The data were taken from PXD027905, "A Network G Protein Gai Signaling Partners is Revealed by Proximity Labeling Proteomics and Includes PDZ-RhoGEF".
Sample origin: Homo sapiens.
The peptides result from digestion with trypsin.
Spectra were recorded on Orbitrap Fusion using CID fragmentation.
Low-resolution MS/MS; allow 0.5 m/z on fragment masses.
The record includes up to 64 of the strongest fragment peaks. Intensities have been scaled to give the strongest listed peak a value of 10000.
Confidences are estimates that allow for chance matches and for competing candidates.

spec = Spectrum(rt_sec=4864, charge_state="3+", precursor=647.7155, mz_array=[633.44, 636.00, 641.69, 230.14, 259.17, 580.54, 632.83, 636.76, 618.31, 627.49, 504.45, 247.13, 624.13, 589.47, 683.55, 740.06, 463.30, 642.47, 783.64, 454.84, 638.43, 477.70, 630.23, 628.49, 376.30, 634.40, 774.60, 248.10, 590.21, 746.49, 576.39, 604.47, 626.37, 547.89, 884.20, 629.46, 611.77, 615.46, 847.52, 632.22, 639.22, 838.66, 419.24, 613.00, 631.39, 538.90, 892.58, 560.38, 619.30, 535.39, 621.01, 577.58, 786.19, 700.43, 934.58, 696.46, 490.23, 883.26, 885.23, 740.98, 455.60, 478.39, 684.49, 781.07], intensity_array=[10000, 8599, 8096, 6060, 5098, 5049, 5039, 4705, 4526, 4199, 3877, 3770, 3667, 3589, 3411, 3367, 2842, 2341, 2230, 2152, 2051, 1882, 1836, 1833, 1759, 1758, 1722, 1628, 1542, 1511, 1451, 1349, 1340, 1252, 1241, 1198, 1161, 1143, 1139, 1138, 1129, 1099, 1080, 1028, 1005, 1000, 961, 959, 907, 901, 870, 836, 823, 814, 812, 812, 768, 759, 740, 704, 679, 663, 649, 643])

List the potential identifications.
[TMT6plex]-VYAHHAVSTLGISK[TMT6plex], probability 99%

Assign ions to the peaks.
- y(1), 376.30
- b(5)++, 419.24
- y(2), 463.30
- b(7)++, 504.45
- a(3), 535.39
- b(8)++, 547.89
- y(3), 576.39
- b(9)-H2O++, 589.47
- y(4)-H2O, 615.46
- y(4), 633.44
- y(4) iso1, 634.40
- precursor-H2O+++, 641.69
- b(11)++, 683.55
- b(4), 700.43
- b(12)++, 740.06
- y(5), 746.49
- b(13)-H2O++, 774.60
- b(13)++, 783.64
- y(6), 847.52
- y(7), 934.58

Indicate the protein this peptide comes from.
Inactive hydroxysteroid dehydrogenase-like protein 1 (HSDL1, Q3SXM5), residues 274 to 287.